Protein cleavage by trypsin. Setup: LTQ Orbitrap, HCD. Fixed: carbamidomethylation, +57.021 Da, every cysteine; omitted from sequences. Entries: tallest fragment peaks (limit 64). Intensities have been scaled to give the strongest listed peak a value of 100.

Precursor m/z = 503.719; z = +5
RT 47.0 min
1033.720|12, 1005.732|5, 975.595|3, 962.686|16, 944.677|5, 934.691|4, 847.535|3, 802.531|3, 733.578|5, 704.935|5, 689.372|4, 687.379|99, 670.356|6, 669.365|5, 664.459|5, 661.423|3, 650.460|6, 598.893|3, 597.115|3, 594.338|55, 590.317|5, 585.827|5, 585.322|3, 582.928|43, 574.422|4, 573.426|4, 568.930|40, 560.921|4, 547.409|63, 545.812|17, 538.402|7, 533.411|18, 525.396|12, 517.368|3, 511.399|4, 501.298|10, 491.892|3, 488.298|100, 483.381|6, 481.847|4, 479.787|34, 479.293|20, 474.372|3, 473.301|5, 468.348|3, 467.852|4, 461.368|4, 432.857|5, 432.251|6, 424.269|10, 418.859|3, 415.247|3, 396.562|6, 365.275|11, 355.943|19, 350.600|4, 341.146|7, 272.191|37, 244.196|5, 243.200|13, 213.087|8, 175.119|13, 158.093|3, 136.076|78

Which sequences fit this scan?
(me2+4)-VK(me2+4)IVTVK(me2+4)TQAYPDQK(me2+4)PGTSGLR
Chance of being right: 90%

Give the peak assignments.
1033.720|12 none, 1005.732|5 none, 975.595|3 y9, 962.686|16 none, 944.677|5 none, 934.691|4 none, 847.535|3 y8, 802.531|3 none, 733.578|5 none, 704.935|5 none, 689.372|4 none, 687.379|99 y7, 670.356|6 y7-NH3, 669.365|5 y7-H2O, 664.459|5 b11²⁺, 661.423|3 none, 650.460|6 none, 598.893|3 none, 597.115|3 none, 594.338|55 y11²⁺, 590.317|5 none, 585.827|5 y11-NH3²⁺, 585.322|3 none, 582.928|43 b10²⁺, 574.422|4 none, 573.426|4 none, 568.930|40 none, 560.921|4 none, 547.409|63 b9²⁺, 545.812|17 y10²⁺, 538.402|7 b9-H2O²⁺, 533.411|18 none, 525.396|12 none, 517.368|3 none, 511.399|4 none, 501.298|10 internal PDQK(me2+4), 491.892|3 none, 488.298|100 y9²⁺, 483.381|6 b8²⁺, 481.847|4 none, 479.787|34 y9-NH3²⁺, 479.293|20 y9-H2O²⁺, 474.372|3 b8-H2O²⁺, 473.301|5 none, 468.348|3 none, 467.852|4 none, 461.368|4 none, 432.857|5 b7²⁺, 432.251|6 none, 424.269|10 y8²⁺, 418.859|3 none, 415.247|3 none, 396.562|6 y11³⁺, 365.275|11 b9³⁺, 355.943|19 none, 350.600|4 none, 341.146|7 internal PDQ, 272.191|37 none, 244.196|5 none, 243.200|13 none, 213.087|8 internal PD, 175.119|13 y1, 158.093|3 y1-NH3, 136.076|78 immonium Y

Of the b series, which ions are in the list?
b7, b8, b9, b10 and b11.

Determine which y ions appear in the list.
y1, y7, y8, y9, y10 and y11.

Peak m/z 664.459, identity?
The signal at m/z 664.459 corresponds to b11²⁺, namely the first 11 residues (VKIVTVKTQAY), charge 2+.

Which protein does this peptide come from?
Phosphoglucomutase-1 (Pgm1, Q9D0F9), residues 2 to 23.